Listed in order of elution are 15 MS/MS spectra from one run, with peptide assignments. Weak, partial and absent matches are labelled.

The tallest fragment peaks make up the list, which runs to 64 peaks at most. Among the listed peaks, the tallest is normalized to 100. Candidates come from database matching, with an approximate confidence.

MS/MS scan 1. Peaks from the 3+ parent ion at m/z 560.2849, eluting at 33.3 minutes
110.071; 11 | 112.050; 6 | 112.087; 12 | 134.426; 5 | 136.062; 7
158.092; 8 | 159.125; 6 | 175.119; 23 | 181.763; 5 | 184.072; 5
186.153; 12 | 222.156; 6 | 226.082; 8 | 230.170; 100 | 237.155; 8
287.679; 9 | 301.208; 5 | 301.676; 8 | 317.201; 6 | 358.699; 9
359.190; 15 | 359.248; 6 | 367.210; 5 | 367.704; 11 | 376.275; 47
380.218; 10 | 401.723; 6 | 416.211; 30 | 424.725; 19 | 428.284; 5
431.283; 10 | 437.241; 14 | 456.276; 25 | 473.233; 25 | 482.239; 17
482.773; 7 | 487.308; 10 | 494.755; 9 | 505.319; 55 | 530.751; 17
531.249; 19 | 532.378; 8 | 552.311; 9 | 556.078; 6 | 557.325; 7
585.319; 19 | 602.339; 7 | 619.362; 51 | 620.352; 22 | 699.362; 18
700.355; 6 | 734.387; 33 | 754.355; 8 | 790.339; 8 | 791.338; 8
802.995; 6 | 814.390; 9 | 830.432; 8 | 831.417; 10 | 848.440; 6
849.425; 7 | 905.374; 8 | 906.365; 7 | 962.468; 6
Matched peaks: 376.275 = y1 +K(+229.16); 505.319 = y2 +E; 619.362 = y3 +N; 734.387 = y4 +N(+0.98); 848.440 = y5 +N; 424.725 = y5(2+); 962.468 = y6 +N; 317.201 = b1 +(+229.16)-S; 237.155 = b2(2+) +R; 602.339 = b3 +E; 301.676 = b3(2+); 359.190 = b4(2+) +N(+0.98); 831.417 = b5 +N; 416.211 = b5(2+); 473.233 = b6(2+) +N; 530.751 = b7(2+) +N(+0.98); 359.248 = y1-NH3; 487.308 = y2-H2O; 830.432 = y5-H2O; 456.276 = b2-NH3; 585.319 = b3-NH3; 699.362 = b4-H2O; 700.355 = b4-NH3; 814.390 = b5-NH3; 112.087 = R-NH3 immonium; 230.170 = whole tag; 531.249 = b7(2+)+i
Rank 1: (+229.16)-SREN(+0.98)NNN(+0.98)NEK(+229.16)
Assignment confidence: weak, 45%
Runners-up: (+229.16)-SRENN(+0.98)NN(+0.98)NEK(+229.16) - very weak, 30%; (+229.16)-SREN(+0.98)NNNN(+0.98)EK(+229.16) - very weak, 15%; (+229.16)-SRENN(+0.98)NNN(+0.98)EK(+229.16) - very weak, 10%
The fragments leave the site open.

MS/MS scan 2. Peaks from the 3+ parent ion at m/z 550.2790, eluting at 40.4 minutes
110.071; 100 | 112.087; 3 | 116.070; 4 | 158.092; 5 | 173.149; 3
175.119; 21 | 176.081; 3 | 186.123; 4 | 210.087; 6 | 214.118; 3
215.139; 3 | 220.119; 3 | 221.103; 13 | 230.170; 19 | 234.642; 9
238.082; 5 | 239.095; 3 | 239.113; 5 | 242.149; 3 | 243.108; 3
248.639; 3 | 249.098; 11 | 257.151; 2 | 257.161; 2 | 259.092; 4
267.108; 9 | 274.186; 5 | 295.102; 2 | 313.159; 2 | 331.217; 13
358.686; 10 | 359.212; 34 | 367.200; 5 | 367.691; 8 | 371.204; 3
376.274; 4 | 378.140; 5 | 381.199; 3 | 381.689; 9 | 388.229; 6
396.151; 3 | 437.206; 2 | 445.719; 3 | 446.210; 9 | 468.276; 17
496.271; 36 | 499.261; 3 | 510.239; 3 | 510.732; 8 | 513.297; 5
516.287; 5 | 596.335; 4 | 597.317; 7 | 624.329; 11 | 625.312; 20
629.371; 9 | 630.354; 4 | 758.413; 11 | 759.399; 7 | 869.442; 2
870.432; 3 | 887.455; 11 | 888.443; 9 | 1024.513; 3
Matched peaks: 175.119 = y1 +R; 274.186 = y2 +V; 388.229 = y3 +N; 516.287 = y4 +Q; 629.371 = y5 +I; 758.413 = y6 +E; 887.455 = y7 +E; 1024.513 = y8 +H; 359.212 = b1 +(+229.16)-E; 496.271 = b2 +H; 248.639 = b2(2+); 625.312 = b3 +Q(+0.98); 313.159 = b3(2+); 381.689 = b4(2+) +H; 446.210 = b5(2+) +E; 510.732 = b6(2+) +E; 158.092 = y1-NH3; 257.161 = y2-NH3; 371.204 = y3-NH3; 499.261 = y4-NH3; 869.442 = y7-H2O; 870.432 = y7-NH3; 437.206 = b5-H2O(2+); 331.217 = a1; 468.276 = a2; 597.317 = a3; 186.123 = internal NV-CO; 214.118 = internal NV; 239.113 = internal HQ(+0.98)-CO; 242.149 = internal IQ; 243.108 = internal QN; 259.092 = internal EE; 267.108 = internal HQ(+0.98); 378.140 = internal Q(+0.98)HE-H2O; 396.151 = internal Q(+0.98)HE; 110.071 = H immonium; 112.087 = R-NH3 immonium; 230.170 = whole tag
Rank 1: (+229.16)-EHQ(+0.98)HEEIQNVR
Assignment confidence: very strong, 99%
Bond coverage: 10 of 10; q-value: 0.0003; Residues whose order the peaks leave open: none

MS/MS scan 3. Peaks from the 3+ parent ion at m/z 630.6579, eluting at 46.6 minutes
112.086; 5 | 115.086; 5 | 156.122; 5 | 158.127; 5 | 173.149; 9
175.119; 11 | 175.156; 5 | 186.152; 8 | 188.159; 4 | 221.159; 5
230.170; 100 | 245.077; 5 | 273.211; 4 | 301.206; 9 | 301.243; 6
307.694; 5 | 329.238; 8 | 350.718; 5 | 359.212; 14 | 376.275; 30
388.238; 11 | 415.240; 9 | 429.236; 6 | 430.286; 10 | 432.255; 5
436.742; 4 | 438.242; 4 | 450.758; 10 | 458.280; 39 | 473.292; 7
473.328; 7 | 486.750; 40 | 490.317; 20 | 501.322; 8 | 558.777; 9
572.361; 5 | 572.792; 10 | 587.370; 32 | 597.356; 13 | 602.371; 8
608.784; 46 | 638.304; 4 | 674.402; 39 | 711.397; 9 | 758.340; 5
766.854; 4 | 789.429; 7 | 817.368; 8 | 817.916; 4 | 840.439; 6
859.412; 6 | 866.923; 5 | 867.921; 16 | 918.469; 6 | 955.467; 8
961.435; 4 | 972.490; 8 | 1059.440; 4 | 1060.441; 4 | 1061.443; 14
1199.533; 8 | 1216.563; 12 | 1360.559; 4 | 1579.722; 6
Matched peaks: 376.275 = y1 +K(+229.16); 490.317 = y2 +N; 587.370 = y3 +P; 674.402 = y4 +S; 789.429 = y5 +D; 918.469 = y6 +E; 458.280 = b1 +(+229.16)-K(+100.02); 307.694 = b2(2+) +R; 429.236 = b4(2+) +NE; 972.490 = b5 +D; 486.750 = b5(2+); 1216.563 = b7 +ED; 608.784 = b7(2+); 473.292 = y2-NH3; 597.356 = b2-NH3; 711.397 = b3-NH3; 840.439 = b4-NH3; 955.467 = b5-NH3; 1199.533 = b7-NH3; 430.286 = a1; 245.077 = internal ED; 112.086 = R-NH3 immonium; 230.170 = whole tag
Rank 1: (+229.16)-K(+100.02)RNEDEDSPNK(+229.16)
Assignment confidence: strong, 90%
Bond coverage: 9 of 10; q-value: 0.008; Residues whose order the peaks leave open: N3-E4

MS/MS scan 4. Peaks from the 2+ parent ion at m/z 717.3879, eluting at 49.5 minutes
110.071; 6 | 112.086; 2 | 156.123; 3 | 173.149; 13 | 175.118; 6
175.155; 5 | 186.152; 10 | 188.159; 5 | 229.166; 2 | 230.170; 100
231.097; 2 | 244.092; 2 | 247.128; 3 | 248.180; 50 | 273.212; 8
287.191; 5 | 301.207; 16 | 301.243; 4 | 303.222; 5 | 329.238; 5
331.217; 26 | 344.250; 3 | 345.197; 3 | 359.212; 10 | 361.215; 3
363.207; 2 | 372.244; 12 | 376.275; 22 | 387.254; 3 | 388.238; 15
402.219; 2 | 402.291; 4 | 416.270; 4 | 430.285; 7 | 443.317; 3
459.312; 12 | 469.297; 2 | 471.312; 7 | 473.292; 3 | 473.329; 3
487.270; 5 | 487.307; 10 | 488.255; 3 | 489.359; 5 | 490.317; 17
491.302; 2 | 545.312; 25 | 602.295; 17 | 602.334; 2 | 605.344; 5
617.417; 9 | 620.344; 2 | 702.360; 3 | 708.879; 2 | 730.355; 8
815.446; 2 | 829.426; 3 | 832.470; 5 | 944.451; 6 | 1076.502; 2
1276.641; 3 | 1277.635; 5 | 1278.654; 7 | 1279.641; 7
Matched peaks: 376.275 = y1 +K(+229.16); 490.317 = y2 +N; 605.344 = y3 +N(+0.98); 832.470 = y5 +QV; 359.212 = b1 +(+229.16)-E; 487.270 = b2 +Q; 602.295 = b3 +D; 730.355 = b4 +Q; 829.426 = b5 +V; 944.451 = b6 +N(+0.98); 473.292 = y2-NH3; 815.446 = y5-NH3; 331.217 = a1; 702.360 = a4; 230.170 = whole tag
Rank 1: (+229.16)-EQDQVN(+0.98)NK(+229.16)
Assignment confidence: very strong, 99%
Bond coverage: 7 of 7; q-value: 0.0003; Residues whose order the peaks leave open: none

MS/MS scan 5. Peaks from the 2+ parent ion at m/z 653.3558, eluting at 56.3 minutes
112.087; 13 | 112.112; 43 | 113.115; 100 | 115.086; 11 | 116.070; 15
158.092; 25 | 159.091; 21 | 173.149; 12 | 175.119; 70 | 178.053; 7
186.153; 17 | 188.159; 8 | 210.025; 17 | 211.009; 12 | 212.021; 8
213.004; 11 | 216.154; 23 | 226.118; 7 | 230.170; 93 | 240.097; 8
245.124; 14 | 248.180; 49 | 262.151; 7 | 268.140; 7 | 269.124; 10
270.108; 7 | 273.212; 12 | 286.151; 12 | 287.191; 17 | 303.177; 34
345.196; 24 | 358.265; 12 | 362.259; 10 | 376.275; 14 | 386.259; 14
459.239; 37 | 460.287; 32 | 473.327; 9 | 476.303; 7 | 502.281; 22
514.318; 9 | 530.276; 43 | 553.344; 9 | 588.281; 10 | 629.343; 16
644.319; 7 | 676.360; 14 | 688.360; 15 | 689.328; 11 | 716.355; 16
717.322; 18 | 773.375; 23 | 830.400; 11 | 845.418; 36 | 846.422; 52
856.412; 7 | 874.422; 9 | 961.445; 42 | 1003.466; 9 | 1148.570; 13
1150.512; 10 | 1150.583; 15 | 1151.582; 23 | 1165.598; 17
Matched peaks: 175.119 = y1 +R; 262.151 = y2 +S; 460.287 = y4 +VV; 676.360 = y6 +TD; 287.191 = b1 +(+229.16)-G; 386.259 = b2 +V; 514.318 = b3 +Q; 629.343 = b4 +D; 845.418 = b6 +TD; 158.092 = y1-NH3; 245.124 = y2-NH3; 773.375 = y7-H2O; 358.265 = a2; 112.087 = R-NH3 immonium; 230.170 = whole tag; 846.422 = b6+i
Rank 1: (+229.16)-GVQDTDVVSR picked at isotope +1
Assignment confidence: very strong, 99%
Bond coverage: 7 of 9; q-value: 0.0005; Residues whose order the peaks leave open: T5-D6

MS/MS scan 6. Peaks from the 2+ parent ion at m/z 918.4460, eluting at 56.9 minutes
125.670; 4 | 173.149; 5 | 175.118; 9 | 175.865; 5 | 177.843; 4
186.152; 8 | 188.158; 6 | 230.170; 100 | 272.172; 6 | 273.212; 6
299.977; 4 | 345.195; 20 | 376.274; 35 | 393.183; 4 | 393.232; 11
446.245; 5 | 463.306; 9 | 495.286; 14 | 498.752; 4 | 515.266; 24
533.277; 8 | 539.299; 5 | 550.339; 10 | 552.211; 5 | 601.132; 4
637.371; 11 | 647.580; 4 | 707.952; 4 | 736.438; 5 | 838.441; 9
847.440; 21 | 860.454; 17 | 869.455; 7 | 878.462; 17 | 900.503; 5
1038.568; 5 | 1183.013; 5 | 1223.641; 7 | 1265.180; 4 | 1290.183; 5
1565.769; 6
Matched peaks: 376.274 = y1 +K(+229.16); 463.306 = y2 +S; 550.339 = y3 +S; 637.371 = y4 +S; 736.438 = y5 +V; 1038.568 = y9; 345.195 = b1 +(+229.16)-D; 446.245 = b2 +T; 533.277 = b3 +S; 515.266 = b3-H2O; 230.170 = whole tag
Rank 1: (+229.16)-DTSPS(+79.97)SGSAVSSSK(+229.16) picked at isotope +1
Assignment confidence: moderate, 65%
Runners-up: (+229.16)-DTS(+79.97)PSSGSAVSSSK(+229.16) picked at isotope +1 - very weak, 25%; (+229.16)-DTSPSS(+79.97)GSAVSSSK(+229.16) picked at isotope +1 - very weak, 5%
The fragments leave the site open.

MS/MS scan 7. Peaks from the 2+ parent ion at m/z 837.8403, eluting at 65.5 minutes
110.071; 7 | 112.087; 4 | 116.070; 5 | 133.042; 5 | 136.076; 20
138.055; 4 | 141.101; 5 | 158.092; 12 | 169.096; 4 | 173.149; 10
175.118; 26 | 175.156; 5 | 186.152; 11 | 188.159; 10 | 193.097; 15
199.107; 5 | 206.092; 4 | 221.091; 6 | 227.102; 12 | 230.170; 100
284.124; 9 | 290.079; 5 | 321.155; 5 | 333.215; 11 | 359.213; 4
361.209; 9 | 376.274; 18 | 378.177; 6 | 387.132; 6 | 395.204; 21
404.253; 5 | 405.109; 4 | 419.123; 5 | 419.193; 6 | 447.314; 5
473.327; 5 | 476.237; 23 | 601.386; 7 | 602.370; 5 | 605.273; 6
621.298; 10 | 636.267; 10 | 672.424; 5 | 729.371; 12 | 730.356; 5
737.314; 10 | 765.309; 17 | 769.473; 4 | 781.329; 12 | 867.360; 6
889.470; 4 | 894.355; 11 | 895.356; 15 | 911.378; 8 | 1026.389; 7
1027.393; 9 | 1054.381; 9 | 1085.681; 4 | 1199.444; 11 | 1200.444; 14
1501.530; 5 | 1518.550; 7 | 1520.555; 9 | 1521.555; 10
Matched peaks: 175.118 = y1 +R; 395.204 = y3 +GY; 621.298 = y5 +PE; 781.329 = y6 +C(+57.02); 1199.444 = y9 +C(+57.02)Q(+0.98)E; 361.209 = b1 +(+229.16)-M; 476.237 = b2 +D; 636.267 = b3 +C(+57.02); 765.309 = b4 +Q(+0.98); 894.355 = b5 +E; 1054.381 = b6 +C(+57.02); 158.092 = y1-NH3; 321.155 = y2-NH3; 378.177 = y3-NH3; 333.215 = a1; 737.314 = a4; 1026.389 = a6; 284.124 = internal PEG; 387.132 = internal EC(+57.02)P; 405.109 = internal DC(+57.02)Q(+0.98); 419.123 = internal C(+57.02)Q(+0.98)E; 112.087 = R-NH3 immonium; 133.042 = C(cam) immonium; 136.076 = Y immonium; 230.170 = whole tag; 1027.393 = a6+i; 1200.444 = y9+i
Rank 1: (+229.16)-MDC(+57.02)Q(+0.98)EC(+57.02)PEGYR
Assignment confidence: very strong, 99%
Bond coverage: 8 of 10; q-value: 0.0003; Residues whose order the peaks leave open: P7-E8, G9-Y10

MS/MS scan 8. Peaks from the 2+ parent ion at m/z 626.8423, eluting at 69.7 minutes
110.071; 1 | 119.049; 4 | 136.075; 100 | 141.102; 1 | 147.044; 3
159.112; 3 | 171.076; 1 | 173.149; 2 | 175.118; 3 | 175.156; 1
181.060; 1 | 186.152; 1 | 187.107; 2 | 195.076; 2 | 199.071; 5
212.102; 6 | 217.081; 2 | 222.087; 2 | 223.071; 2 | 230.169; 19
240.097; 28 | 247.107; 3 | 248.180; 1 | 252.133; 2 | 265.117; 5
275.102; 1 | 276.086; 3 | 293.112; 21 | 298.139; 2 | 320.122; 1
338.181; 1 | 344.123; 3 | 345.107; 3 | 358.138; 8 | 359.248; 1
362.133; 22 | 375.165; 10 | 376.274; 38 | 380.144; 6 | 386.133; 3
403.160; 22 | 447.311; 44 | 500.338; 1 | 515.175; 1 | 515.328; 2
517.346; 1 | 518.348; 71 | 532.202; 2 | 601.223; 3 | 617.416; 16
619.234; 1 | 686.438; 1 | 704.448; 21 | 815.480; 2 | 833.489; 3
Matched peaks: no assignments
Rank 1: no confident match

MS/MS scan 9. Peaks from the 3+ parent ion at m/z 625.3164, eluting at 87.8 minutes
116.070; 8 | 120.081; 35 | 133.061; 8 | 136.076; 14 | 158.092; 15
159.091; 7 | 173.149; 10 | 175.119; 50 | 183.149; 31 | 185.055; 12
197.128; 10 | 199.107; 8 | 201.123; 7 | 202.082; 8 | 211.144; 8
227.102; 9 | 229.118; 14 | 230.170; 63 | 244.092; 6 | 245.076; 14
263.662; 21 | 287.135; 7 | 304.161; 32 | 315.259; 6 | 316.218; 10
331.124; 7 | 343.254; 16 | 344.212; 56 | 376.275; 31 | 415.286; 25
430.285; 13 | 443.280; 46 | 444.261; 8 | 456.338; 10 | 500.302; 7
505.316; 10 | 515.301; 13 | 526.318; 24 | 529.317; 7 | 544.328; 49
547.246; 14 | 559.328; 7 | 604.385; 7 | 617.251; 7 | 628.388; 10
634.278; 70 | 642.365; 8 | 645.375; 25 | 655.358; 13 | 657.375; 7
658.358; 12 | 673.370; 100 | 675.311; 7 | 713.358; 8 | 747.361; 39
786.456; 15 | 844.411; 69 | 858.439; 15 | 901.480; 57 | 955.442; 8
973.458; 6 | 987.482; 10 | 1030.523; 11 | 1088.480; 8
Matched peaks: 175.119 = y1 +R; 304.161 = y2 +E; 547.246 = y4 +NE; 634.278 = y5 +S; 747.361 = y6 +L; 844.411 = y7 +P; 973.458 = y8 +E; 1088.480 = y9 +N(+0.98); 344.212 = b1 +(+229.16)-N; 443.280 = b2 +V; 544.328 = b3 +T; 673.370 = b4 +E; 786.456 = b5 +L; 901.480 = b6 +N(+0.98); 1030.523 = b7 +E; 158.092 = y1-NH3; 287.135 = y2-NH3; 617.251 = y5-NH3; 955.442 = y8-H2O; 526.318 = b3-H2O; 655.358 = b4-H2O; 316.218 = a1; 415.286 = a2; 645.375 = a4; 183.149 = internal PL-CO; 199.107 = internal EP-CO; 201.123 = internal VT; 202.082 = internal SN; 211.144 = internal PL; 227.102 = internal EP; 229.118 = internal LN(+0.98); 244.092 = internal NE; 245.076 = internal N(+0.98)E; 331.124 = internal SNE; 230.170 = whole tag
Rank 1: (+229.16)-NVTELN(+0.98)EPLSNEER
Assignment confidence: very strong, 99%
Bond coverage: 12 of 13; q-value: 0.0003; Residues whose order the peaks leave open: N11-E12

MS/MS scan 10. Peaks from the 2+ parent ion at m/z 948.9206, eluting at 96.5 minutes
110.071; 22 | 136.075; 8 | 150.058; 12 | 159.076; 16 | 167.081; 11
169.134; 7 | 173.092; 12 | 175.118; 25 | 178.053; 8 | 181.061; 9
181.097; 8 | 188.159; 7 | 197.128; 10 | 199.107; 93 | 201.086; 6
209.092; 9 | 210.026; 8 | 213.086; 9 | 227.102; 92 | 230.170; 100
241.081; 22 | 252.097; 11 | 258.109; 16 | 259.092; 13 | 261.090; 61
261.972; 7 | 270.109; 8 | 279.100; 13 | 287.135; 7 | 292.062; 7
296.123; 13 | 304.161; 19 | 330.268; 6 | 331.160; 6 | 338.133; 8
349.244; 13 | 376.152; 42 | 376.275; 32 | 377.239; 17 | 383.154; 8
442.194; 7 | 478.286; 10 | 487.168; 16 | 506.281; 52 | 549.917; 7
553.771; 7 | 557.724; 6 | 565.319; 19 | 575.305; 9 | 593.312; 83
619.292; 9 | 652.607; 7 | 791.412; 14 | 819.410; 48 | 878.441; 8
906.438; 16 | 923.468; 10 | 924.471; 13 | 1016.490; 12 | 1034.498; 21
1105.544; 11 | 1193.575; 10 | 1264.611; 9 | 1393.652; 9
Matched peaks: 150.058 = y1 +M; 279.100 = y2 +E; 376.152 = y3 +P; 377.239 = b1 +(+229.16)-F; 506.281 = b2 +E; 593.312 = b3 +S; 819.410 = b5 +PE; 906.438 = b6 +S; 1034.498 = b7 +Q; 1105.544 = b8 +A; 261.090 = y2-H2O; 575.305 = b3-H2O; 1016.490 = b7-H2O; 349.244 = a1; 478.286 = a2; 565.319 = a3; 791.412 = a5; 878.441 = a6; 287.135 = internal SQA; 442.194 = internal PESQ; 230.170 = whole tag
Rank 1: (+229.16)-FESPESQASAEQ(+0.98)PEM
Assignment confidence: weak, 40%
Runners-up: another sequence or form - weak, 60%

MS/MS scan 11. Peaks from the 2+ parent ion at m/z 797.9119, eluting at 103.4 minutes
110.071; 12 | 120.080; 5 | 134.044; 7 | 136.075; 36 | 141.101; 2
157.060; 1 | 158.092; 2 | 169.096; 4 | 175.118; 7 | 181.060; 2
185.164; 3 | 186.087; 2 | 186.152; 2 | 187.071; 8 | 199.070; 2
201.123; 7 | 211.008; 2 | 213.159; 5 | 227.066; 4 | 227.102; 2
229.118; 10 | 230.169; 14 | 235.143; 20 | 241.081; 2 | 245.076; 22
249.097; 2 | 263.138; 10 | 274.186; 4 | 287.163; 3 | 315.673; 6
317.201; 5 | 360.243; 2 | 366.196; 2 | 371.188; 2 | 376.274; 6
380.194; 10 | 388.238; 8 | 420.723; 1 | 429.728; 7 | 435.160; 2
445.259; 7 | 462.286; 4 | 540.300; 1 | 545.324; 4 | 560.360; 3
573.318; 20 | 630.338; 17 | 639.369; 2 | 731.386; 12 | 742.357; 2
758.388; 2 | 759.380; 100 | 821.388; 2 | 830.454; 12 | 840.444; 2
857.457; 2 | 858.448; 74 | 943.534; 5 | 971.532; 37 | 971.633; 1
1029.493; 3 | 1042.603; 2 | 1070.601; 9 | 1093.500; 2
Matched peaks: 134.044 = y1 +D; 317.201 = b1 +(+229.16)-S; 388.238 = b2 +A; 445.259 = b3 +G; 573.318 = b4 +Q; 630.338 = b5 +G; 759.380 = b6 +E; 858.448 = b7 +V; 971.532 = b8 +L; 1070.601 = b9 +V; 245.076 = y2-H2O; 742.357 = b6-NH3; 840.444 = b7-H2O; 360.243 = a2; 545.324 = a4; 731.386 = a6; 830.454 = a7; 943.534 = a8; 1042.603 = a9; 158.092 = internal GQ-CO; 185.164 = internal VL-CO; 186.087 = internal GQ; 187.071 = internal GE; 201.123 = internal EV-CO; 213.159 = internal VL; 229.118 = internal EV; 235.143 = internal VY-CO; 263.138 = internal VY; 136.075 = Y immonium; 230.169 = whole tag
Rank 1: (+229.16)-SAGQGEVLVYVED
Assignment confidence: very strong, 99%
Bond coverage: 10 of 12; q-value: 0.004; Residues whose order the peaks leave open: Y10-E12

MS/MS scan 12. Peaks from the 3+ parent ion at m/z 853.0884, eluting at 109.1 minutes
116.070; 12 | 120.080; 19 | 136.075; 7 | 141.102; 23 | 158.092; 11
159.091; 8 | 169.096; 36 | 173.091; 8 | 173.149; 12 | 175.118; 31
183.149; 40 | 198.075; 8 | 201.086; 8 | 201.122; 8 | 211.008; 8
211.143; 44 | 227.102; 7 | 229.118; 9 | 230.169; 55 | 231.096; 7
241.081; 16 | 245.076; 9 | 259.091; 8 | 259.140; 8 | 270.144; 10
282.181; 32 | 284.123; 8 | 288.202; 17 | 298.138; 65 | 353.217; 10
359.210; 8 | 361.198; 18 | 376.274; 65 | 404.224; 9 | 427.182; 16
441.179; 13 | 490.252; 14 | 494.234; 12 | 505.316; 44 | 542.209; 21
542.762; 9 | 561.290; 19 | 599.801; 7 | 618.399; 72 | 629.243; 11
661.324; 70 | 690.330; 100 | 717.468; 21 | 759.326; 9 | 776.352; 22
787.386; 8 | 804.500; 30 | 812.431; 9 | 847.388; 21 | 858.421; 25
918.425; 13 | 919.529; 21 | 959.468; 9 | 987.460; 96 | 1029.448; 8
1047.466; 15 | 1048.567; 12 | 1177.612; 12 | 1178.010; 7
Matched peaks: 175.118 = y1 +R; 404.224 = y3 +QT; 661.324 = y6 +GAE; 776.352 = y7 +N(+0.98); 847.388 = y8 +A; 918.425 = y9 +A; 1047.466 = y10 +E; 490.252 = b2 +(+229.16)-ME; 561.290 = b3 +A; 690.330 = b4 +E; 787.386 = b5 +P; 858.421 = b6 +A; 987.460 = b7 +E; 158.092 = y1-NH3; 259.140 = y2-NH3; 759.326 = y7-NH3; 1029.448 = y10-H2O; 959.468 = a7; 282.181 = internal PLA; 298.138 = internal AEP; 353.217 = internal PLAA; 427.182 = internal EAEP; 230.169 = whole tag
Rank 1: (+229.16)-MEAEPAEPLAAAVEAAN(+0.98)GAEQTR picked at isotope +1
Assignment confidence: strong, 90%
Bond coverage: 13 of 22; Residues whose order the peaks leave open: M1-E2, P8-V13, G18-E20, Q21-T22

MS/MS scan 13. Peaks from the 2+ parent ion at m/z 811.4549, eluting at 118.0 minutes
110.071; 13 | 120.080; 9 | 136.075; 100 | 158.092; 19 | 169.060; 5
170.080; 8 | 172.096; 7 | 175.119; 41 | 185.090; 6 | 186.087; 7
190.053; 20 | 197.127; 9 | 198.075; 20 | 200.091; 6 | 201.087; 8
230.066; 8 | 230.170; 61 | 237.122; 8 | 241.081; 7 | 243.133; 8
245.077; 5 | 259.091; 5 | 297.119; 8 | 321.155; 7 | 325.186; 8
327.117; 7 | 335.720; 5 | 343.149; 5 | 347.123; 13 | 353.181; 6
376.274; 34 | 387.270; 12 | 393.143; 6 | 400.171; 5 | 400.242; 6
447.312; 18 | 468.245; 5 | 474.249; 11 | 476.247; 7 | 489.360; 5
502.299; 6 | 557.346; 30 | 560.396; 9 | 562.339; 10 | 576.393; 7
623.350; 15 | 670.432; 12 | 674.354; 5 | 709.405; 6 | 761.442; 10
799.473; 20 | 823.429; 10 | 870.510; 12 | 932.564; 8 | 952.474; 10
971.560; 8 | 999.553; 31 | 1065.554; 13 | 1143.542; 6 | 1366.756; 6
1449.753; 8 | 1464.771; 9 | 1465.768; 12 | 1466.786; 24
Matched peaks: 175.119 = y1 +R; 623.350 = y5; 823.429 = y7 +AE; 952.474 = y8 +E; 1065.554 = y9 +L; 557.346 = b2 +(+229.16)-VK(+100.02); 670.432 = b3 +L; 799.473 = b4 +E; 870.510 = b5 +A; 999.553 = b6 +E; 158.092 = y1-NH3; 321.155 = y2-NH3; 971.560 = a6; 136.075 = Y immonium; 230.170 = whole tag
Rank 1: (+229.16)-VK(+100.02)LEAEIATYR
Assignment confidence: strong, 90%
Bond coverage: 6 of 10; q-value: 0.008; Residues whose order the peaks leave open: V1-K2, I7-Y10

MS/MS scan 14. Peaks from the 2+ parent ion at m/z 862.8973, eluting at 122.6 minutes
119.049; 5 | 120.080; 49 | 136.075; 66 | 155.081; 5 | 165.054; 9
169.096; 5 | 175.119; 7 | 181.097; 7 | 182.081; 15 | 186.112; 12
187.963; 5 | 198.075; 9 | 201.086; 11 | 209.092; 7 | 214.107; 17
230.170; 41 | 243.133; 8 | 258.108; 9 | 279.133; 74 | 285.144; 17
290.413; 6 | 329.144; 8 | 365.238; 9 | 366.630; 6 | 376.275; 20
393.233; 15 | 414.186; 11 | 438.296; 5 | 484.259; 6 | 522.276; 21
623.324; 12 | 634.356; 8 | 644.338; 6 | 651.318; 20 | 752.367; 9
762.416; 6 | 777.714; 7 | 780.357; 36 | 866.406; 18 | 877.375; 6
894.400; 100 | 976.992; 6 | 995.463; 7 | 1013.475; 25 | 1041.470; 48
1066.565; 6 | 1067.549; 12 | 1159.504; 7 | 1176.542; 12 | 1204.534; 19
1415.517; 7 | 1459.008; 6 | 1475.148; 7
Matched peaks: 182.081 = y1 +Y; 279.133 = y2 +P; 393.233 = b1 +(+229.16)-Y; 522.276 = b2 +E; 651.318 = b3 +E; 780.357 = b4 +E; 894.400 = b5 +N; 1041.470 = b6 +F; 1204.534 = b7 +Y; 877.375 = b5-NH3; 365.238 = a1; 623.324 = a3; 752.367 = a4; 866.406 = a5; 1013.475 = a6; 1176.542 = a7; 243.133 = internal LE; 120.080 = F immonium; 136.075 = Y immonium; 230.170 = whole tag
Rank 1: (+229.16)-YEEENFYLEPY
Assignment confidence: very strong, 99%
Bond coverage: 9 of 10; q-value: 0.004; Residues whose order the peaks leave open: L8-E9

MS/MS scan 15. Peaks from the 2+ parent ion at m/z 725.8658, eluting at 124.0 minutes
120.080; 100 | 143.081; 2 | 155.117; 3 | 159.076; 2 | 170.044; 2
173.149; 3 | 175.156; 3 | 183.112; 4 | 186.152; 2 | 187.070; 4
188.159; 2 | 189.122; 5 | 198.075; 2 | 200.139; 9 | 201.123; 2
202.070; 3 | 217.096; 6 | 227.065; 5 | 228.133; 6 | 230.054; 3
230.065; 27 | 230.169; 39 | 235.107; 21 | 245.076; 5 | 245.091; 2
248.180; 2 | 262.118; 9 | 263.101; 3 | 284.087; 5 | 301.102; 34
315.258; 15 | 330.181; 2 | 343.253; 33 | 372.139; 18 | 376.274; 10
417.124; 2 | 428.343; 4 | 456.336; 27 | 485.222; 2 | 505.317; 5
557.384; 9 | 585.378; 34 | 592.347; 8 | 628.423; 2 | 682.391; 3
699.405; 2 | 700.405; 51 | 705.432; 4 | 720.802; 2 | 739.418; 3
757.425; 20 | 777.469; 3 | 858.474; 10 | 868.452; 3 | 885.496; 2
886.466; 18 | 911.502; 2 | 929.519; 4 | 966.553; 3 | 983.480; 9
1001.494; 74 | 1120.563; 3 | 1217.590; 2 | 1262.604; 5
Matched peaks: 189.122 = y2 +LG; 343.253 = b1 +(+229.16)-L; 456.336 = b2 +L; 585.378 = b3 +E; 700.405 = b4 +D; 757.425 = b5 +G; 886.466 = b6 +E; 1001.494 = b7 +D; 1262.604 = b9 +FN; 682.391 = b4-H2O; 739.418 = b5-H2O; 868.452 = b6-H2O; 983.480 = b7-H2O; 315.258 = a1; 428.343 = a2; 557.384 = a3; 858.474 = a6; 159.076 = internal GE-CO; 187.070 = internal GE; 200.139 = internal NL-CO; 227.065 = internal ED-H2O; 228.133 = internal NL; 235.107 = internal DF-CO; 245.076 = internal ED; 262.118 = internal FN; 263.101 = internal DF; 417.124 = internal DGED; 120.080 = F immonium; 230.169 = whole tag
Rank 1: (+229.16)-LLEDGEDFNLG
Assignment confidence: very strong, 99%
Bond coverage: 8 of 10; Residues whose order the peaks leave open: F8-N9, L10-G11

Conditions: Origin (species): Homo sapiens. The sample: strain: HuCCT1; material: biliary tract cancer cells; extract: whole proteome. The protease here was trypsin. Instrument | Q Exactive.